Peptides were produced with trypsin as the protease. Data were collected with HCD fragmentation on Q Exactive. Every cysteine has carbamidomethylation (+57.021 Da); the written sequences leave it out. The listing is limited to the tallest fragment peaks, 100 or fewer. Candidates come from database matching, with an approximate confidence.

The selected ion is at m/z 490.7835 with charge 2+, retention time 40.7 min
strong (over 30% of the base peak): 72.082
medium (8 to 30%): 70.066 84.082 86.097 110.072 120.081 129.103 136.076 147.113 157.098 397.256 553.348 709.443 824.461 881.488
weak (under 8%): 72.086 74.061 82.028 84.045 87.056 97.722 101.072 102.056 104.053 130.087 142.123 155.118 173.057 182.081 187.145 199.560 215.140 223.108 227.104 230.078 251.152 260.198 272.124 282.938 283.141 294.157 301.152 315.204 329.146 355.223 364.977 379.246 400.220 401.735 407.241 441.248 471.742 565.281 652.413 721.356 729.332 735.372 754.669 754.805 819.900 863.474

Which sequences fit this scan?
VGDGVGVHLK (prob. 99%)

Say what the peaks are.
72.082  immonium V
84.082  immonium K-NH3
86.097  immonium L/I
110.072  immonium H
129.103  a2
130.087  y1-NH3
147.113  y1
157.098  b2
173.057  internal GD
230.078  internal GDG
251.152  internal HL
260.198  y2
272.124  b3
294.157  internal GVH
301.152  a4
329.146  b4
355.223  y7^2
379.246  y3-H2O
397.256  y3
407.241  internal GVHL
441.248  y9^2
553.348  y5
652.413  y6
709.443  y7
824.461  y8
863.474  y9-H2O
881.488  y9

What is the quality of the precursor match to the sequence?
Error in ppm: +7.5 (calculated m/z 490.7798).

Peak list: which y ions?
y1, y2, y3, y5, y6, y7, y8 and y9.

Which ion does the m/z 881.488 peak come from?
m/z 881.488 is labelled y9, which refers to the last 9 residues (GDGVGVHLK), charge 1+.